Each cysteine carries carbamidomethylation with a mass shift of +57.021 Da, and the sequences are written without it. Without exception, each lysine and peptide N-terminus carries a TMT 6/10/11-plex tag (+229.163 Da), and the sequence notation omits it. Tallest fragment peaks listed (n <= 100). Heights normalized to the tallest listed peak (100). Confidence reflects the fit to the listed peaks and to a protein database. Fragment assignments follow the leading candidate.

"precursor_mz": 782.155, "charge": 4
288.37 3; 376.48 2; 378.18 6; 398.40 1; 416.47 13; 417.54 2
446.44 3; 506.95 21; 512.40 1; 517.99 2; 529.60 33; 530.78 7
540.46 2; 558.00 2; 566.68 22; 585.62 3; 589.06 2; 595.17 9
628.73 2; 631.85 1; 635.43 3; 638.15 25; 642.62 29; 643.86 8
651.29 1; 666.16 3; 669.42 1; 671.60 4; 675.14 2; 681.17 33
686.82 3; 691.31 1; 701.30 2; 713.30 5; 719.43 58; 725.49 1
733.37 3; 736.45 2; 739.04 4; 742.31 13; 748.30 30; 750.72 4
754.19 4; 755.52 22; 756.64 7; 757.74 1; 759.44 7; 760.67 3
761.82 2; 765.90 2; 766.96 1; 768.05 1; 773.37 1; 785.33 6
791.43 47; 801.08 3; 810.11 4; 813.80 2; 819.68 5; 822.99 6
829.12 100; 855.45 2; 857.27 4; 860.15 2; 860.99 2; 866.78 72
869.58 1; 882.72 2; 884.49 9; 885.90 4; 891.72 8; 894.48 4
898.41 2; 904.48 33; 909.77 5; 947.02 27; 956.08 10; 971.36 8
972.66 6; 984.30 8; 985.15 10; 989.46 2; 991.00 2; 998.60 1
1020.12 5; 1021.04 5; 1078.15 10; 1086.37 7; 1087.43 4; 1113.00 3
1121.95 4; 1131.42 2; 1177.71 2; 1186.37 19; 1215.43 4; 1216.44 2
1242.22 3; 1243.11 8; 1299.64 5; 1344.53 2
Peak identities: 288.37 y2+; 416.47 y3+; 529.60 y4+; 642.62 y5+; 755.52 y6+; 884.49 y7+; 446.44 b2+; 566.68 b6++; 810.11 b11++; 891.72 b12++; 956.08 b13++; 638.15 b13+++; 681.17 b14+++; 1078.15 b15++; 719.43 b15+++; 748.30 b16+++; 1186.37 b17++; 791.43 b17+++; 829.12 b18+++; 866.78 b19+++; 904.48 b20+++; 947.02 b21+++ or b13-H2O++; 417.54 y3+ isotope; 530.78 y4+ isotope; 756.64 y6+ isotope
Best match: TDKGRDPSSDTYEEDSELLLQIR (prob. 99%)
PTMs: only the fixed ones; Molecular formula: C127[13C]8H219N33[15N]2O49; Matched intensity: 69%; From protein: SUMO-activating enzyme subunit 1 (SAE1, Q9UBE0); Species: Homo sapiens; Measured neutral mass: 3124.591 Da; Order not shown by the fragments: T1-D2, K3-D6, P7-T11, I22-R23

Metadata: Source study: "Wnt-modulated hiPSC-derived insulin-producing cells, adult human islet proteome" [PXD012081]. Sample: Homo sapiens. The sample: run type: fraction series; material: hiPSC-derived pancreatic endocrine cells and adult pancreatic islets (mixed in TMT pool); extract: basic pH reversed-phase peptide fraction. Digestion enzyme: trypsin. Recorded with CID fragmentation (instrument: Orbitrap Fusion). Fragments were measured at unit resolution, so match them within 0.5 m/z.